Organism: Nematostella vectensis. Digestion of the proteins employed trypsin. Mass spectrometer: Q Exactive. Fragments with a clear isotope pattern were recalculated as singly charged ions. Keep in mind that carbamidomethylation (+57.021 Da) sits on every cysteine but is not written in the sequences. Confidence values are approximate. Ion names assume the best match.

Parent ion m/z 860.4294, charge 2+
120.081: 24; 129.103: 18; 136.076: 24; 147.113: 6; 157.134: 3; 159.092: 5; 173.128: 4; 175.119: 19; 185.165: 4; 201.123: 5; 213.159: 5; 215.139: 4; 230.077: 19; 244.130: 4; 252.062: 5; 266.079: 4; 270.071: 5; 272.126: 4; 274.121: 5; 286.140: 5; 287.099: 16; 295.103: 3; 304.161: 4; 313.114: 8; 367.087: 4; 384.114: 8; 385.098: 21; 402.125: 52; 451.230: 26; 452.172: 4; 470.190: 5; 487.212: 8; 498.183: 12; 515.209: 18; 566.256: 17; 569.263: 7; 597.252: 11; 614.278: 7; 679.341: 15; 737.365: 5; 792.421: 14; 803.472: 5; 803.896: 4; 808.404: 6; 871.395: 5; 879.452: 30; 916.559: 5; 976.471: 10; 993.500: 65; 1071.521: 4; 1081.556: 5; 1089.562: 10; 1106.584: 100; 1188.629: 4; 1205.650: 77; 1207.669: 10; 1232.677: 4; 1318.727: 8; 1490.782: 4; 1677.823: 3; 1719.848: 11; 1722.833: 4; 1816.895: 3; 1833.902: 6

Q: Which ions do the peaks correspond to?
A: 175.119 [y1 +R], 304.161 [y2 +E], 451.230 [y3 +F], 566.256 [y4 +D], 679.341 [y5 +L], 792.421 [y6 +L], 879.452 [y7 +S], 993.500 [y8 +N], 1106.584 [y9 +L], 1205.650 [y10 +V], 1318.727 [y11 +I], 1490.782 [y13 +GD], 230.077 [b2 +DN], 287.099 [b3 +G], 402.125 [b4 +D], 515.209 [b5 +I], 614.278 [b6 +V], 976.471 [y8-NH3], 1089.562 [y9-NH3], 1188.629 [y10-NH3], 270.071 [b3-NH3], 384.114 [b4-H2O], 385.098 [b4-NH3], 498.183 [b5-NH3], 597.252 [b6-NH3], 487.212 [a5], 1719.848 [precursor], 173.128 [internal-SL-CO], 185.165 [internal-IV-CO], 201.123 [internal-SL], 213.159 [internal-IV], 286.140 [internal-GDI], 120.081 [immonium F]

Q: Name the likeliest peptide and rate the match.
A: DNGDIVLNSLLDFER (99%)

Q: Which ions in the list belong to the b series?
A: b2, b3, b4, b5 and b6.

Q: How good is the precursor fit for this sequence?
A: The calculated m/z comes out at 860.4310, for an error of -1.9 ppm.

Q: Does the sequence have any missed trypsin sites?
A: No missed sites.